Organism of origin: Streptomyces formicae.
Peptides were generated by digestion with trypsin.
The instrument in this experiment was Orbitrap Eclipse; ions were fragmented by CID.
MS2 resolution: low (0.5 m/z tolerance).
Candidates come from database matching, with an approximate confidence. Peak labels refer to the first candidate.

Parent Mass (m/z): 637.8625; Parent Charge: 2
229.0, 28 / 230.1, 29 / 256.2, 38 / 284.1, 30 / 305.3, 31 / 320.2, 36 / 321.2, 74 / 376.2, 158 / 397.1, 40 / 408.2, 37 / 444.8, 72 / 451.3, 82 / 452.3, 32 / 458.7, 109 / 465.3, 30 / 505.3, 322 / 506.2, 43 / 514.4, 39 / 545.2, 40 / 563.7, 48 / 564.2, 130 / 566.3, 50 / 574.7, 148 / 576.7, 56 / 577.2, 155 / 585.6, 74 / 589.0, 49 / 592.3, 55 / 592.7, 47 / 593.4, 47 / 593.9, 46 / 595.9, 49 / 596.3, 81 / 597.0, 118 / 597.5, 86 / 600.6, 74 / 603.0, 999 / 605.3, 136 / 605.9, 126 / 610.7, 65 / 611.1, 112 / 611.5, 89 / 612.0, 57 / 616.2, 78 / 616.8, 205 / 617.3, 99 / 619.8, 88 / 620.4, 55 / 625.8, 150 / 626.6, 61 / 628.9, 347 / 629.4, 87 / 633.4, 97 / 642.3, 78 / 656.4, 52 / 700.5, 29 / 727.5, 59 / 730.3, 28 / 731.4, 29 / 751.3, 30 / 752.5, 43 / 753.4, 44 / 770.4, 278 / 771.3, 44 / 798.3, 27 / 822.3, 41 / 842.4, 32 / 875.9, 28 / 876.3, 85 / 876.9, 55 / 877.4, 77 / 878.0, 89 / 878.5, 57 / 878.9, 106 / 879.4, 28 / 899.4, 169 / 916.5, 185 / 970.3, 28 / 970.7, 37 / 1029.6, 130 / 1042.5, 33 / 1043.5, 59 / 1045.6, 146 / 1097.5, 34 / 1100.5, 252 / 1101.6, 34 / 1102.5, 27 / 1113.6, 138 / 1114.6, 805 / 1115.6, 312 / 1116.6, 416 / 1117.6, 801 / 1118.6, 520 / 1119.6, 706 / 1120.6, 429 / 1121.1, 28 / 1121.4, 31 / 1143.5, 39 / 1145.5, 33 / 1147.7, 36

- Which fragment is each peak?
  376.2	b1+
505.3	b2+
506.2	b2+ isotope
545.2	y4+
605.3	a3+
628.9	precursor-H2O++
633.4	b3+
642.3	y5+
730.3	b4+
753.4	y6-NH3+
770.4	y6+
771.3	y6+ isotope
899.4	y7+
916.5	b5+
1029.6	b6+
1100.5	b7+
1101.6	b7+ isotope

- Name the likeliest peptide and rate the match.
  [TMTpro]-AEQPWIAR
Confidence: confident, 99%

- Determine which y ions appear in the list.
  y4, y5, y6 and y7.

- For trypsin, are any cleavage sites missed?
  The peptide contains none.

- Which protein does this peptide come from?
  Uncharacterized protein (KY5_6286, A0A291QIJ6), residues 581 to 588.

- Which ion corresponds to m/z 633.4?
  m/z 633.4 corresponds to b3+, i.e. the first 3 residues (AEQ), charge 1+.